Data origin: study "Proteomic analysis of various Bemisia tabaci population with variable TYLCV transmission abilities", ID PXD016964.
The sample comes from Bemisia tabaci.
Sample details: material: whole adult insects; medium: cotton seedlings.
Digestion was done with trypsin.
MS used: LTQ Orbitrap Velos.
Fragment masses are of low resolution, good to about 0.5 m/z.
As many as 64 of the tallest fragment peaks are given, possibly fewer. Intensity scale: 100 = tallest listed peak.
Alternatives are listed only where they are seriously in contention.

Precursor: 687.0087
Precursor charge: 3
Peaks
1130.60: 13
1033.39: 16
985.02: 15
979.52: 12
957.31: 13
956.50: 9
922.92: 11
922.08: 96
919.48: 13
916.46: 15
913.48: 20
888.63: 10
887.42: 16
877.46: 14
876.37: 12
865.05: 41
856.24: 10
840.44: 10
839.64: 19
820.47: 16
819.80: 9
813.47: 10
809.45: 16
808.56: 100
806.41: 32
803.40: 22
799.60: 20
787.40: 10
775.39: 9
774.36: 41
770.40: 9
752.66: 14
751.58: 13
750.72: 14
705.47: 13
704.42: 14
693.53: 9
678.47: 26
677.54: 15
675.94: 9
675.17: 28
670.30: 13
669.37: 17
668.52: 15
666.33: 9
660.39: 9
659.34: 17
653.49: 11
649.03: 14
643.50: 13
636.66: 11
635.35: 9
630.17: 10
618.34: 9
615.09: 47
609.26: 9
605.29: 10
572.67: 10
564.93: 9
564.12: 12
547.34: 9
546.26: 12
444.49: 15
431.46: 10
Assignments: y4 (546.26) | y5 +I (659.34) | y6 +D (774.36) | y7 +L (887.42) | y11(2+) (693.53) | y13(2+) +DD (808.56) | y14(2+) +L (865.05) | y15(2+) +N (922.08) | y15(3+) (615.09) | y16(2+) +D (979.52) | b7 (787.40) | b11(2+) (643.50) | y5 iso1 (660.39) | y6 iso1 (775.39)
Likeliest peptide: TDNLDDLKQELDIDFHK [very likely]
Calculated mass: 2057.9906 Da | Precursor mass error: +6.7 ppm | Intensity explained: 39% | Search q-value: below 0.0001 | Taxon: Bemisia tabaci | Neutral mass: 2058.004 Da | Order not shown by the fragments: K8-E10, D14-K17